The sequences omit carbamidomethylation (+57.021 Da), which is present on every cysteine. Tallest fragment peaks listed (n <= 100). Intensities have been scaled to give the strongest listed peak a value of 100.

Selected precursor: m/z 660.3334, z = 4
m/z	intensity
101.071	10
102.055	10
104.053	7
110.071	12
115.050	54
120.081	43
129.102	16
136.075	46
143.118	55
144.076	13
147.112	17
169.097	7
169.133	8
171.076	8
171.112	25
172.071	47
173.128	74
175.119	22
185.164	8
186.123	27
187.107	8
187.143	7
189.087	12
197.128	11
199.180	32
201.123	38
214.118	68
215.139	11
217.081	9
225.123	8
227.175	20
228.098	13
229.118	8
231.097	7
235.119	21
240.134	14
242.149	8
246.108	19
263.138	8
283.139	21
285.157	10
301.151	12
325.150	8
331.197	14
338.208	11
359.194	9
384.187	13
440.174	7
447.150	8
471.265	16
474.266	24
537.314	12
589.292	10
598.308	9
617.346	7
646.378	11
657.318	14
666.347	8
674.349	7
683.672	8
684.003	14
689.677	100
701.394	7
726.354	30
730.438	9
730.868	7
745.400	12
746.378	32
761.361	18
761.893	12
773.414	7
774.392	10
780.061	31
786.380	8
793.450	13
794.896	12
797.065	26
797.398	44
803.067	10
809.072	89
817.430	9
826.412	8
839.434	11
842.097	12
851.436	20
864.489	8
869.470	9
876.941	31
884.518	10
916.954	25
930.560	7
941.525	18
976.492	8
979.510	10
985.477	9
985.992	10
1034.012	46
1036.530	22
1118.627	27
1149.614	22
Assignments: 101.07 = immonium Q | 102.06 = immonium E | 104.05 = immonium M | 110.07 = immonium H | 115.05 = b1 | 175.12 = y1 | 186.12 = a2 | 214.12 = b2 | 228.10 = int(STG-H2O) | 246.11 = int(STG) | 283.14 = b3-H2O | 301.15 = b3 | 359.19 = int(STGL) | 384.19 = b4-H2O | 474.27 = y4 | 589.29 = y5 | 657.32 = y16+++ | 666.35 = y11++ | 689.68 = y17+++ | 726.35 = y6 | 730.87 = y12++ | 746.38 = y19+++ | 780.06 = y20+++ | 786.38 = y13-NH3++ | 794.90 = y13++ | 809.07 = y21+++ | 839.43 = y7 | 842.10 = y22+++ | 851.44 = y14++ | 916.95 = y15++ | 976.49 = y8 | 985.48 = y16++ | 1034.01 = y17++
Proposed peptide: (+43.01)-AVSTGLPHMIQELQNHIHDEGLR
How sure: confident
Elemental formula: C112H180N36O36S
Theoretical neutral mass: 2637.3082 Da
Backbone bonds with an ion: 17 of 22
Source protein: Cullin-2 (CUL2, Q13617)
Location: 303-325
Neutral mass: 2637.304 Da

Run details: Organism(s): Homo sapiens. The sample: material: cell line; strain: 59M. Digested with trypsin. Acquired with HCD fragmentation.